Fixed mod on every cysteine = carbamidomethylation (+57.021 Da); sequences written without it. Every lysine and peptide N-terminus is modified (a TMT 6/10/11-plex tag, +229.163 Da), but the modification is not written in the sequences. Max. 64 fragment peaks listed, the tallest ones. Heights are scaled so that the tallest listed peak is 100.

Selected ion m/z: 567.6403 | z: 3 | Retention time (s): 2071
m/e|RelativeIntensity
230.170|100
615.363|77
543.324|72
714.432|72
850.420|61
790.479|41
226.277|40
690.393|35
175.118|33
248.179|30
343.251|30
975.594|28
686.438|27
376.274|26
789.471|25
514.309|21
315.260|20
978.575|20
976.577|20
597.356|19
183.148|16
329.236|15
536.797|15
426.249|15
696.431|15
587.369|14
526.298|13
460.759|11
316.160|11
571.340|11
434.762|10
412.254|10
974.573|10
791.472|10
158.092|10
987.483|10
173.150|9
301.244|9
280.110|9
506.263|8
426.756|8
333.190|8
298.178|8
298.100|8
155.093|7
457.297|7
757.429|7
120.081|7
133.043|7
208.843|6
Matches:
* VQGTVHCFPISAR (99%)
PTMs: only the fixed ones
Formula: C72[13C]4H122N21[15N]O20S
Theoretical neutral mass: 1699.9031 Da
Error: -2.4 ppm
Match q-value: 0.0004
Order taken from the database: P9-I10, S11-A12
Labelled peaks:
ion	m/z
immonium F	120.081
immonium C(cam)	133.043
y1-NH3+	158.092
y1+	175.118
intact tag	230.170
a1+	301.244
y3-NH3+	316.160
b1+	329.236
y3+	333.190
b6++	426.249
b2+	457.297
b7++	506.263
b3+	514.309
y5-NH3+	526.298
y5+	543.324
a4+	587.369
b4-H2O+	597.356
b4+	615.363
a5+	686.438
y6+	690.393
b5+	714.432
y7+	850.420
y8+	987.483

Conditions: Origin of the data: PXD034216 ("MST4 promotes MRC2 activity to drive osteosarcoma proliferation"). Origin (species): Homo sapiens. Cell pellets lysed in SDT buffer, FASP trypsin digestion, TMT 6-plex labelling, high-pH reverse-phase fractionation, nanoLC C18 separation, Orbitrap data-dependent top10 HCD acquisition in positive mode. Conditions of this sample: strain: SaOS-2; material: osteosarcoma cells; tmt mix: MST4 overexpression and empty vector control, three replicates each. Digested with trypsin. Recorded with HCD fragmentation (instrument: Orbitrap Fusion).